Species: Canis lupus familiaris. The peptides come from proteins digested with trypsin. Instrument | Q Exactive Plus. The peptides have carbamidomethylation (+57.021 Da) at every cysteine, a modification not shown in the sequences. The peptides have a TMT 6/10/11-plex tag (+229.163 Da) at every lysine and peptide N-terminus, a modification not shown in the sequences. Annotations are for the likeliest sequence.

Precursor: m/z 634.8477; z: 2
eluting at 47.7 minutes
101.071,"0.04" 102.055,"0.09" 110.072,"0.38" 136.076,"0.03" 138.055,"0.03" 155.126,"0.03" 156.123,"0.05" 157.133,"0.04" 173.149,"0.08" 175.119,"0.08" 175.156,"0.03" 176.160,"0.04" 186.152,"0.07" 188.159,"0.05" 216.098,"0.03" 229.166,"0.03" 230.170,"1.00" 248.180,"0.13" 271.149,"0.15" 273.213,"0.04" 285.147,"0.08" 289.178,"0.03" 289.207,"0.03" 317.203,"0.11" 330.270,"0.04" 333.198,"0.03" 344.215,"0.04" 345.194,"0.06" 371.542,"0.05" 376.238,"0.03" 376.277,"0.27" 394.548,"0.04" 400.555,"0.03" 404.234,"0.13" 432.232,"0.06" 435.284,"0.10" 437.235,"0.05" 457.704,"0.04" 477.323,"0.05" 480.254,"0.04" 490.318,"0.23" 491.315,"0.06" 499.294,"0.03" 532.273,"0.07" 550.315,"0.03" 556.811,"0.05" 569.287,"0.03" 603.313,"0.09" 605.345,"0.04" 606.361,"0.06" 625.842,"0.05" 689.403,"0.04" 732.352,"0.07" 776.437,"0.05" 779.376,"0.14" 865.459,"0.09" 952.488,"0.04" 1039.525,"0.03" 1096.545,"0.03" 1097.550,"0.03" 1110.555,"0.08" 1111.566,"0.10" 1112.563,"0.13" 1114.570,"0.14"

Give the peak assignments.
ion	m/z
Imm-Y	136.08
cleaved tag	230.17
a1	289.21
b1	317.20
a2	376.24
y1	376.28
b2	404.23
y2	490.32
y3	605.35
prec-H2O^2	625.84
b5	779.38
y5	865.46
y6	952.49

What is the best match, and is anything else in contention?
SSPYDNK
Match probability: 95%